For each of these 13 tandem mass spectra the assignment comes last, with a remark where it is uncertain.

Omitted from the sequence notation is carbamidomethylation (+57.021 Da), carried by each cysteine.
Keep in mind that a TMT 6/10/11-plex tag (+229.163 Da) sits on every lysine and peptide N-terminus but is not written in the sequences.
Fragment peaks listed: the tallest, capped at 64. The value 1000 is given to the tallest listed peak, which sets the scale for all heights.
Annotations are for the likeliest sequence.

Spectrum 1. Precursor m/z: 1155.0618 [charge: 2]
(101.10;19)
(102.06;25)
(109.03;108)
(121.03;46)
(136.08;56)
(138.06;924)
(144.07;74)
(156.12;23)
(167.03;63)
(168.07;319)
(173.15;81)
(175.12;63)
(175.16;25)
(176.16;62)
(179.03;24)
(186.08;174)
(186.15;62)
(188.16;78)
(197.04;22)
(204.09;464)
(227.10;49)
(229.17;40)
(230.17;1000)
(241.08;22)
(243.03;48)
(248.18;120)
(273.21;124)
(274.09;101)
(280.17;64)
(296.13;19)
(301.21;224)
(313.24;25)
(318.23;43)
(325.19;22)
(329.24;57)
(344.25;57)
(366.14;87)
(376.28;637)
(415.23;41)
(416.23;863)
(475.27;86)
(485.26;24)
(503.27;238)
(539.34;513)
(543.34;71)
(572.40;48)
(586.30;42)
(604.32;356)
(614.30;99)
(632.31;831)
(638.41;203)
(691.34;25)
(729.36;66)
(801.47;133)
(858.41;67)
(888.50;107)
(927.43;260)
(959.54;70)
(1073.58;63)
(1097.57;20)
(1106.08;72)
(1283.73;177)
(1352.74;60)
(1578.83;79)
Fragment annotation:
mz,ion
102.06,Imm-E
136.08,Imm-Y
227.10,internal EP
230.17,tag ion
273.21,a1
301.21,b1
325.19,internal PLN
376.28,y1
416.23,b2
475.27,a3
485.26,b3-H2O
503.27,b3
539.34,y2
604.32,a4
614.30,b4-H2O
632.31,b4
638.41,y3
729.36,b5
801.47,y4
858.41,b6
888.50,y5
927.43,b7-H3PO4
959.54,y6
1073.58,y7
1283.73,y9
1352.74,y10-H3PO4
1578.83,y12-H3PO4
Possible identities:
#1 ADSEPES(+79.97)PLNASYVYK picked at isotope +1 (99%)
Molecular formula: C94[13C]8H157N20[15N]2O36P; Protein: Probable ATP-dependent RNA helicase DDX59 (DDX59, Q5T1V6); Neutral mass: 2308.109 Da (M+1 peak)

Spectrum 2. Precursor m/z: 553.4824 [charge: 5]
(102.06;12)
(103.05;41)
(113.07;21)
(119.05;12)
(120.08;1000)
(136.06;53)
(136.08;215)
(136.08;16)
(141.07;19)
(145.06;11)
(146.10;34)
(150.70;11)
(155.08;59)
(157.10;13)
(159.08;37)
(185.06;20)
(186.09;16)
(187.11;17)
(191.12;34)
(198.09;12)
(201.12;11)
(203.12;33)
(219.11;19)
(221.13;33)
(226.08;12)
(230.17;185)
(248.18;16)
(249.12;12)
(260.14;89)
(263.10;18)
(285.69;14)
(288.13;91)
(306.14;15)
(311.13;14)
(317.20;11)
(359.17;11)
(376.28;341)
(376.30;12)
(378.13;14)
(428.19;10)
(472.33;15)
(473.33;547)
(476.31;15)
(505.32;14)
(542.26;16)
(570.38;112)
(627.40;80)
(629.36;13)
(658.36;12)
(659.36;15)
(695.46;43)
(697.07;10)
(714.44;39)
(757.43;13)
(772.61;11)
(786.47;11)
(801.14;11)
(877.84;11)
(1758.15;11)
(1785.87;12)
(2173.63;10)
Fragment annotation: -
Possible identities: not identified
Neutral mass: 2762.376 Da

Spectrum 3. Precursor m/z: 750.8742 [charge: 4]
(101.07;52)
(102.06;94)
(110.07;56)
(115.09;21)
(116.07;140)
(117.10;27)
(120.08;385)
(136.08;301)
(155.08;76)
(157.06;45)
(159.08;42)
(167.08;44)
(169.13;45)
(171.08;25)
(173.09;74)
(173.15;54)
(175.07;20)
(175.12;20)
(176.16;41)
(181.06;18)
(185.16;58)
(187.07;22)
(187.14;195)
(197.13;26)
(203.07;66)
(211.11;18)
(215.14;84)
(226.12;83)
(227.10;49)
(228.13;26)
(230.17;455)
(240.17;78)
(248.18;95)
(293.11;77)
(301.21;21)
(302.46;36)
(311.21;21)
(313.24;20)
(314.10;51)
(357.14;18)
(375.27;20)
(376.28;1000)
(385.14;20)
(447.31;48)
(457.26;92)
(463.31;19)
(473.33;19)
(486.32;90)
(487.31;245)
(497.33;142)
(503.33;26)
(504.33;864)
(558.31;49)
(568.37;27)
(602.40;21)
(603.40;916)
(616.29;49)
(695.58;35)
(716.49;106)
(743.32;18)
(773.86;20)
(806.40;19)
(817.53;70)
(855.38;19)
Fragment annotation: -
Possible identities: no peptide assigned
Neutral mass: 2999.468 Da

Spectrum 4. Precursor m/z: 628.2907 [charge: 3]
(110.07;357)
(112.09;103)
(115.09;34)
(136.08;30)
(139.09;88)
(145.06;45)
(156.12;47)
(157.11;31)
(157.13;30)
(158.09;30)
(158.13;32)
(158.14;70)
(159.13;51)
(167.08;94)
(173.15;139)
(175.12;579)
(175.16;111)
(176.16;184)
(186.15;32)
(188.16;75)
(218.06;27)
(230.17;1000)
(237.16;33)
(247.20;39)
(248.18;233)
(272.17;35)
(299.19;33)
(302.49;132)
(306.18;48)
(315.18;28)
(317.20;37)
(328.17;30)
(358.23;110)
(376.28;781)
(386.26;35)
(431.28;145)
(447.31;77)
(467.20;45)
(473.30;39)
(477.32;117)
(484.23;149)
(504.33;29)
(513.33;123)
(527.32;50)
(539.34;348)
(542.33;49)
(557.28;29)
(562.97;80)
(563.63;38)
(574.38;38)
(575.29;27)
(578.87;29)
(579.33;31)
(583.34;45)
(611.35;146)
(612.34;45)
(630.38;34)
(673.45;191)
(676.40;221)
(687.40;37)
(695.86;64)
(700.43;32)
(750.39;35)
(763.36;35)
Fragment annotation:
mz,ion
110.07,Imm-H
112.09,Imm-R-NH3
136.08,Imm-Y
230.17,tag ion
237.16,b2++
315.18,b4-H3PO4++
317.20,b1
376.28,y1
473.30,b2
539.34,y2
542.33,b3-H3PO4
676.40,y3
Possible identities:
#1 SRS(+79.97)SPST(+79.97)DHYK (30%)
#2 SRS(+79.97)SPS(+79.97)TDHYK (25%)
#3 SRS(+79.97)S(+79.97)PSTDHYK (15%)
#4 SRSS(+79.97)PST(+79.97)DHYK (15%)
Same sequence; the site is what is uncertain.
Protein: Protein Shroom2 (SHROOM2, Q13796); Neutral mass: 1881.850 Da

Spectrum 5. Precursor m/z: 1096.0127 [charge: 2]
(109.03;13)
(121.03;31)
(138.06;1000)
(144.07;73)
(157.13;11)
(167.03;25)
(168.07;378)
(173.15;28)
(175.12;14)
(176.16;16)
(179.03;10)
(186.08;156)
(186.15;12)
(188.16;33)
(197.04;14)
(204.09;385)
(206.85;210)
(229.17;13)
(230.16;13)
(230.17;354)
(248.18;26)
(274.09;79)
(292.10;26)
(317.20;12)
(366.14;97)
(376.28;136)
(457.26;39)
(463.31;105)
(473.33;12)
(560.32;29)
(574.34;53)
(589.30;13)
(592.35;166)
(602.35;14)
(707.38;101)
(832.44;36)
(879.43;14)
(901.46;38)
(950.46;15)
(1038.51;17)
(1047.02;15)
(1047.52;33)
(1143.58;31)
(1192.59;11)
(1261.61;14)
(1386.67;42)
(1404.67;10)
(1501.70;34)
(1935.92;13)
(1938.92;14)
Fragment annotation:
mz,ion
230.17,tag ion
317.20,b1
376.28,y1
463.31,y2
574.34,y3-H2O
592.35,y3
602.35,b3
707.38,y4
832.44,b5
879.43,y6
901.46,b6-H3PO4
950.46,y7
1047.02,precursor-H3PO4++
1047.52,precursor-H3PO4++ isotope
1143.58,b8-H3PO4
1192.59,y9
1261.61,y10-H3PO4
1386.67,b11-H3PO4
1501.70,b12-H3PO4
Possible identities:
#1 SERTES(+79.97)LEAGDDESK (98%)
Molecular formula: C80[13C]8H146N21[15N]2O39P; Neutral mass: 2190.011 Da

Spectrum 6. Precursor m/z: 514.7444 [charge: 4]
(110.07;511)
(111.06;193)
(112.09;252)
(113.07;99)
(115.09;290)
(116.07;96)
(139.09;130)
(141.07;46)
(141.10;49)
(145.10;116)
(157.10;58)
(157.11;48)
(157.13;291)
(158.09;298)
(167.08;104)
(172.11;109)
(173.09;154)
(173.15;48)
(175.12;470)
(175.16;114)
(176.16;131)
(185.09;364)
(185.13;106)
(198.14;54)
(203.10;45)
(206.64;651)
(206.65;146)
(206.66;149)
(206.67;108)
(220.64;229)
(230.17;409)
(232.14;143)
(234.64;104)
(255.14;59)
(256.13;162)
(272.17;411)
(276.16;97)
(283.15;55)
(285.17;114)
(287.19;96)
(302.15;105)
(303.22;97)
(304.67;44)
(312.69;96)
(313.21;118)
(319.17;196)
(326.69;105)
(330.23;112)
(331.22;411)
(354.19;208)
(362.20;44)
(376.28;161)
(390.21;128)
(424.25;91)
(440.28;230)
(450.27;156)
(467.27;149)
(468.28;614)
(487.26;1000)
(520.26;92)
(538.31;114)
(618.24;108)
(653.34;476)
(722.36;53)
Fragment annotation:
mz,ion
110.07,Imm-H
112.09,Imm-R-NH3
157.10,internal SP-CO
157.11,y1-H2O
157.13,internal AL-CO
158.09,y1-NH3
167.08,internal SP-H2O
175.12,y1
185.09,internal SP
185.13,internal AL
230.17,tag ion
232.14,y2
234.64,b2++
256.13,internal PAS
276.16,b3-H2O++
285.17,b3++
302.15,y3-NH3
303.22,a1
319.17,y3
326.69,b4-H3PO4++
331.22,b1
362.20,b5-H3PO4++
390.21,y4
440.28,a2
450.27,b2-H2O
468.28,b2
487.26,y5
653.34,b10++
Possible identities:
#1 THTT(+79.97)ALAGRSPS(+79.97)PASGR (35%)
#2 THT(+79.97)TALAGRSPS(+79.97)PASGR (30%)
#3 THTT(+79.97)ALAGRS(+79.97)PSPASGR (15%)
#4 THT(+79.97)TALAGRS(+79.97)PSPASGR (10%)
Same sequence; the site is what is uncertain.
Protein: Serine/arginine repetitive matrix protein 2 (SRRM2, Q9UQ35); Neutral mass: 2054.948 Da

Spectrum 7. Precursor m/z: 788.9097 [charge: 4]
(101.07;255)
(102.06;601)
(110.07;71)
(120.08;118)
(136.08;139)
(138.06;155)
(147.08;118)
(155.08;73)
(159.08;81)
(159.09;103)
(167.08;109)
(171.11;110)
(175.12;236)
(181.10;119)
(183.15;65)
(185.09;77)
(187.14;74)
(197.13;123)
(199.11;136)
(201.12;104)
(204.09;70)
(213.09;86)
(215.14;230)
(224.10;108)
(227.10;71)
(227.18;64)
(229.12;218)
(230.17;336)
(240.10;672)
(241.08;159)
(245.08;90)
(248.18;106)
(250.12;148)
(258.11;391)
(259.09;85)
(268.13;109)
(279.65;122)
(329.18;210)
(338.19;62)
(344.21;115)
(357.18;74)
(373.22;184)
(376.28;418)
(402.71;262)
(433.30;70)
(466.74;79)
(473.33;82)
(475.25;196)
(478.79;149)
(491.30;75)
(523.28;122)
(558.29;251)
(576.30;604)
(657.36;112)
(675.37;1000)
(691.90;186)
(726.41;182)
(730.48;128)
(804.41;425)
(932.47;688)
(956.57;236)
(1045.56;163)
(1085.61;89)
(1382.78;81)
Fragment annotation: -
Possible identities: not identified
Neutral mass: 3151.610 Da

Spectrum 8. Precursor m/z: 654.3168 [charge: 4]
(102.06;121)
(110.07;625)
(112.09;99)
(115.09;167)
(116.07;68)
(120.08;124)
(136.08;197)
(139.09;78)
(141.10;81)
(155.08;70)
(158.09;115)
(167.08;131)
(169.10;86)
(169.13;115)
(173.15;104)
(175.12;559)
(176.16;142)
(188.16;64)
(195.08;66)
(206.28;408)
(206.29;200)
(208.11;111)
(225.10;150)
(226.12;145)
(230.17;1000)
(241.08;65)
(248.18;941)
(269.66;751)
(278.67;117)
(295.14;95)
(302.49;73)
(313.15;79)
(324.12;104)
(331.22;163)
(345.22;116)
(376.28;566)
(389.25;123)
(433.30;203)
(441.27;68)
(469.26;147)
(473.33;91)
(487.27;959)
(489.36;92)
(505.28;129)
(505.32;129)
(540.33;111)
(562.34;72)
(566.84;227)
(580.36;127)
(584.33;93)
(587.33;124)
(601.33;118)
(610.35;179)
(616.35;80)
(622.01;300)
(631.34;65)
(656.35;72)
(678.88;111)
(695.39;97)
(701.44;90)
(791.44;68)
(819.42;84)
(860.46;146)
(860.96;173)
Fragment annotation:
mz,ion
110.07,Imm-H
112.09,Imm-R-NH3
120.08,Imm-F
230.17,tag ion
331.22,b1
376.28,y1
433.30,y2
487.27,b3-H2O
505.28,b3
566.84,y8++
580.36,y3
584.33,b4-H2O
610.35,y9++
678.88,y10++
695.39,y4
791.44,y12++
Possible identities:
#1 TSSPPS(+79.97)S(+79.97)PQHSPALRDFGK (45%)
#2 TSS(+79.97)PPSS(+79.97)PQHSPALRDFGK (35%)
#3 TS(+79.97)SPPSS(+79.97)PQHSPALRDFGK (5%)
#4 TSS(+79.97)PPS(+79.97)SPQHSPALRDFGK (5%)
Same sequence; the site is what is uncertain.
Protein: PR domain zinc finger protein 2 (PRDM2, Q13029); Neutral mass: 2613.238 Da

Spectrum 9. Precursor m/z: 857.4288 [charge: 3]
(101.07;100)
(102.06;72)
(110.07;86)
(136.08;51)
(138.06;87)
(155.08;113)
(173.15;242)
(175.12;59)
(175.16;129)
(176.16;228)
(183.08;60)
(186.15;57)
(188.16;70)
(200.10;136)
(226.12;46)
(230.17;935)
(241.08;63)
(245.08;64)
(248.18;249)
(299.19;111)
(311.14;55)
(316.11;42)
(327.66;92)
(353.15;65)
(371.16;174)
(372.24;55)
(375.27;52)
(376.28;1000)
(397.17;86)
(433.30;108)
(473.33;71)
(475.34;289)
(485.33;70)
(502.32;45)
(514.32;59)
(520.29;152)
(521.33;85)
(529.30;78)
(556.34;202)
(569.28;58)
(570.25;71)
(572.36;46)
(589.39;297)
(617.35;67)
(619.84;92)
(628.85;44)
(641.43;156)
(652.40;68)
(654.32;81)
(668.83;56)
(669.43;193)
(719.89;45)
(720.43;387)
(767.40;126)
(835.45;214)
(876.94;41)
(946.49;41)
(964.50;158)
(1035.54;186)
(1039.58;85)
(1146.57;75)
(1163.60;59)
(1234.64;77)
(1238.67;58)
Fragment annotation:
mz,ion
101.07,Imm-Q
102.06,Imm-E
155.08,internal PG
200.10,internal AQ
230.17,tag ion
245.08,internal ED
316.11,internal AED
327.66,b3++
371.16,internal PGTD
376.28,y1
397.17,b1
475.34,y2
520.29,b8-H3PO4++
556.34,b3-H3PO4
569.28,b8++
570.25,internal PGTDAQ
572.36,y3-NH3
589.39,y3
619.84,b10-H3PO4++
654.32,b3
668.83,b10++
669.43,b4-H3PO4
720.43,y4
767.40,b4
835.45,y5
876.94,b15-H3PO4++
946.49,y6-H2O
964.50,y6
1035.54,y7
1039.58,b8-H3PO4
1146.57,y8-NH3
1163.60,y8
1234.64,y9
1238.67,b10-H3PO4
Possible identities:
#1 S(+79.97)TRIPGTDAQAQAEDMNVK (95%)
#2 ST(+79.97)RIPGTDAQAQAEDMNVK (5%)
Same sequence; the site is what is uncertain.
Molecular formula: C98[13C]8H179N28[15N]2O39PS; Protein: Mitotic deacetylase-associated SANT domain protein (MIDEAS, Q6PJG2); Neutral mass: 2569.265 Da

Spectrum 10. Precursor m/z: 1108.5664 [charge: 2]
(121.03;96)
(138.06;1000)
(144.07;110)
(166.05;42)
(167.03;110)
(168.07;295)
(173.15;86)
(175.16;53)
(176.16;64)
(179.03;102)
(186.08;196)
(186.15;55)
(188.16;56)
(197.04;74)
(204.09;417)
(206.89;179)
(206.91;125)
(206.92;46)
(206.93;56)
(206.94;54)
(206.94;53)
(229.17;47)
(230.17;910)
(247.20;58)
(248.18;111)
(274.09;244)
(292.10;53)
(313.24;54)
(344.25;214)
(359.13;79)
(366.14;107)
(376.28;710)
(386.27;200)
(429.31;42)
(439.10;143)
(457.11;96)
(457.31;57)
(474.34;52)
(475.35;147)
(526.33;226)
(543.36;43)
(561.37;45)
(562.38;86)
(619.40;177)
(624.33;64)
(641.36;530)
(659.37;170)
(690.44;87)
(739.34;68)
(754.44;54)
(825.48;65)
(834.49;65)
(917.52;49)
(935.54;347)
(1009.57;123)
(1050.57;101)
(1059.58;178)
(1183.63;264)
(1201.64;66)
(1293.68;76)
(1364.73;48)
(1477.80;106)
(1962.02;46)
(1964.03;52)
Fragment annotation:
mz,ion
230.17,tag ion
376.28,y1
386.27,b1
429.31,a2
457.31,b2
475.35,y2
526.33,b3-H3PO4
562.38,y3
619.40,y4
641.36,b4-H3PO4
690.44,y5
739.34,b4
754.44,b5-H3PO4
825.48,b6-H3PO4
834.49,y7
917.52,y8-H2O
935.54,y8
1050.57,y9
1059.58,precursor-H3PO4++
1183.63,b10-H3PO4
1293.68,y12
1364.73,y13
1477.80,y14
Possible identities:
#1 RAS(+79.97)DLAGSVDTGSAGSVK (99%)
Molecular formula: C83[13C]8H157N24[15N]2O35P; Protein: Caskin-1 (CASKIN1, Q8WXD9); Neutral mass: 2215.118 Da

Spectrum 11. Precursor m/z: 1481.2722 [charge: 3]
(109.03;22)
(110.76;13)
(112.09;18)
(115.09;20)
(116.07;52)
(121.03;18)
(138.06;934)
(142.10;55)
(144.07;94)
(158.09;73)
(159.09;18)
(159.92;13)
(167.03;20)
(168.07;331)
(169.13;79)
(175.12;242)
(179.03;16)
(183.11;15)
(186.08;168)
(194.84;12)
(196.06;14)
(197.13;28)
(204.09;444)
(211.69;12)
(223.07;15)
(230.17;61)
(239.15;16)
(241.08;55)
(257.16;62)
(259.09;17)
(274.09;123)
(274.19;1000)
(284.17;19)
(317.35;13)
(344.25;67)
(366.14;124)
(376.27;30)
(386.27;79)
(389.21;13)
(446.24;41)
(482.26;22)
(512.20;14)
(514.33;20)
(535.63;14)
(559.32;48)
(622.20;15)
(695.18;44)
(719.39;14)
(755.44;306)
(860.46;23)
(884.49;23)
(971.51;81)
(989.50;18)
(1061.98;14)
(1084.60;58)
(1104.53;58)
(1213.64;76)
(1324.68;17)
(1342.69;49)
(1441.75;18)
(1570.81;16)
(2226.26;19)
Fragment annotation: -
Possible identities: no reliable match
Neutral mass: 4440.795 Da

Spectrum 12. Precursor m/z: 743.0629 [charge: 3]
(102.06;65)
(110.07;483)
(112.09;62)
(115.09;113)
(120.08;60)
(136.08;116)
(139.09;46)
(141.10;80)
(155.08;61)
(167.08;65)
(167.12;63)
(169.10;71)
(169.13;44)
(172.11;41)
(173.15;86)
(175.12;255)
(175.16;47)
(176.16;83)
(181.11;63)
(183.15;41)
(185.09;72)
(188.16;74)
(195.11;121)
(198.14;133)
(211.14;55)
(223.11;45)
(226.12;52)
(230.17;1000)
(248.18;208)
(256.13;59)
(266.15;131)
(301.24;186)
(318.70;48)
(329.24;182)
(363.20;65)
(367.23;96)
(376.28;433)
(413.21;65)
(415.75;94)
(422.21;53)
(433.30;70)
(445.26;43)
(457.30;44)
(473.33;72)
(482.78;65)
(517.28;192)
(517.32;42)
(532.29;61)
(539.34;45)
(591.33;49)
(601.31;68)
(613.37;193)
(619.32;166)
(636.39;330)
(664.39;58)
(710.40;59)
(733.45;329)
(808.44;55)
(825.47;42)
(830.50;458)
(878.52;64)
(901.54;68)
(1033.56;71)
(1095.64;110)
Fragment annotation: -
Possible identities: unknown
Neutral mass: 2226.167 Da

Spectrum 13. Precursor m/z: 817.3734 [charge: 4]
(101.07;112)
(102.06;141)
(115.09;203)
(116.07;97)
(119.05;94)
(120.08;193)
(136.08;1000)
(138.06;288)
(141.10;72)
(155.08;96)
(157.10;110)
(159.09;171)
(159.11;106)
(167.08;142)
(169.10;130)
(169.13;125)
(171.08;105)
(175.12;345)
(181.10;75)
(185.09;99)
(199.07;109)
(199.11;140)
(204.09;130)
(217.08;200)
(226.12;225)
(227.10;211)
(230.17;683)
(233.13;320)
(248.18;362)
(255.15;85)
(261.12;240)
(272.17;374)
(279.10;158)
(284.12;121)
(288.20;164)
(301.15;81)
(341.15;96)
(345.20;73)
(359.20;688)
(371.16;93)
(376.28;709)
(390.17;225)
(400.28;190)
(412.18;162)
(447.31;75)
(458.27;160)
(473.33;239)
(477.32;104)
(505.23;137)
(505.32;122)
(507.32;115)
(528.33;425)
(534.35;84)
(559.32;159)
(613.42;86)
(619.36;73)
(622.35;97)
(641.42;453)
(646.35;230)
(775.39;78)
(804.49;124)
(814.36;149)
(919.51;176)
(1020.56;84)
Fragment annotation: -
Possible identities: no confident match
Neutral mass: 3265.464 Da

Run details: Material from Homo sapiens was analysed. The data come from Q Exactive.